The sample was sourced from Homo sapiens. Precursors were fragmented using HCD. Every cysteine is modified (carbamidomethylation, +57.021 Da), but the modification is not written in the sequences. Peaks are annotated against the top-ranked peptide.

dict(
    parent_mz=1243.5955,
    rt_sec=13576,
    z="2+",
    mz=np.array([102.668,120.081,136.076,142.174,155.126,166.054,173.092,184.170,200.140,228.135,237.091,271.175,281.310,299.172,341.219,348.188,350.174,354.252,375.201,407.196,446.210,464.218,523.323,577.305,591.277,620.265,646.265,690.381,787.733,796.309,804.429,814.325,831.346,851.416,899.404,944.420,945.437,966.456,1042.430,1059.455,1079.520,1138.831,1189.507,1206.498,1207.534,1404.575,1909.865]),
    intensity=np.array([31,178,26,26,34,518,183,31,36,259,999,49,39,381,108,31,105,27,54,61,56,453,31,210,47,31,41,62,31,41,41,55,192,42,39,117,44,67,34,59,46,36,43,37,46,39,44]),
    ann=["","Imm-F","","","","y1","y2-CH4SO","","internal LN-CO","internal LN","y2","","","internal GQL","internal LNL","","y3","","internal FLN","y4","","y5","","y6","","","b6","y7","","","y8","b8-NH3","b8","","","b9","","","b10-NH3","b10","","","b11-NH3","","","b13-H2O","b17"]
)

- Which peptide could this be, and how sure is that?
  LDTNSDGQLDFSEFLNLIGGLAM[+15.9949], 99%

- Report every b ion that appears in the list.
  b6, b8, b9, b10 and b17.

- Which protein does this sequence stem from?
  Protein S100-A11 (S100A11, P31949), residues 67 to 89.

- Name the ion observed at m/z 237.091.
  m/z 237.091 is y2: the last 2 residues (AM), charge 1+.

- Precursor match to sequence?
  +3.3 ppm, based on a calculated m/z of 1243.5914.